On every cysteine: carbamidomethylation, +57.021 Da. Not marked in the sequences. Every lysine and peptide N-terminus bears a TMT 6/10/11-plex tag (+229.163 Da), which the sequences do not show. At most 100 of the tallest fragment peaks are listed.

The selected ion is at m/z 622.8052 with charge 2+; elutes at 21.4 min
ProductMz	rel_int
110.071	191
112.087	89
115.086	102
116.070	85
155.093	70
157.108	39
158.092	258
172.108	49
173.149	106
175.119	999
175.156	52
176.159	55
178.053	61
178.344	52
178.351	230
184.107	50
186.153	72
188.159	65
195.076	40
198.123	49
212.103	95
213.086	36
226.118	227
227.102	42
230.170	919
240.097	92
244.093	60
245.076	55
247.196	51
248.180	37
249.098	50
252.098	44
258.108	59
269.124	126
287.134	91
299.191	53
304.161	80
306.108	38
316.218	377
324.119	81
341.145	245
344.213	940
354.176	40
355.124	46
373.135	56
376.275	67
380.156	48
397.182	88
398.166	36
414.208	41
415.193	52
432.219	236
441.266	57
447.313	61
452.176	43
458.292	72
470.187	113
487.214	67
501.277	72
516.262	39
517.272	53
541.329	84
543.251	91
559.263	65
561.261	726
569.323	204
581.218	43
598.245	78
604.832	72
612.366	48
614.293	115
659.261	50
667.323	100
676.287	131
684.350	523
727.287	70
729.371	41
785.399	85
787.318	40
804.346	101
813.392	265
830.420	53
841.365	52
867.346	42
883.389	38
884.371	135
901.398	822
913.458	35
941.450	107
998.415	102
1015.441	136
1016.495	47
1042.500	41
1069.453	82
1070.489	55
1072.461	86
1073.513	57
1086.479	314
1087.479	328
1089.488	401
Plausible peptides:
* NPQDEQER (99%)
Modifications: only the fixed ones
Formula: C47[13C]4H82N15[15N]O20
Bonds covered: 7 of 7
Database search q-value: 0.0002
Annotated peaks:
ion	m/z
imm(R-NH3)	112.087
y_1-H2O	157.108
y_1-NH3	158.092
y_1	175.119
internal-PQ-CO	198.123
internal-PQ	226.118
whole tag	230.170
internal-EQ-H2O	240.097
internal-QD	244.093
internal-DE	245.076
internal-EQ	258.108
y_2-NH3	287.134
y_2	304.161
a_1	316.218
internal-PQD	341.145
b_1	344.213
internal-QDE-H2O	355.124
internal-QDE	373.135
y_3-H2O	414.208
y_3-NH3	415.193
y_3	432.219
b_2	441.266
internal-PQDE	470.187
a_3	541.329
y_4-H2O	543.251
y_4	561.261
b_3	569.323
internal-PQDEQ	598.245
precursor-NH3^2	614.293
y_5-NH3	659.261
b_4-NH3	667.323
y_5	676.287
b_4	684.350
internal-PQDEQE	727.287
a_5	785.399
y_6-NH3	787.318
y_6	804.346
b_5	813.392
y_7-H2O	883.389
y_7-NH3	884.371
y_7	901.398
a_6	913.458
b_6	941.450
a_7	1042.500
b_7	1070.489

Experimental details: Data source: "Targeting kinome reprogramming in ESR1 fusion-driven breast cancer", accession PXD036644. The study's record names Homo sapiens and Mus musculus. Recorded for this sample: material: patient-derived xenograft tumor; clinical group: ER-positive breast cancer; fraction: 04. Enzyme used for proteolysis: trypsin. The peptide ions were fragmented by HCD; the mass spectrometer was LTQ Orbitrap.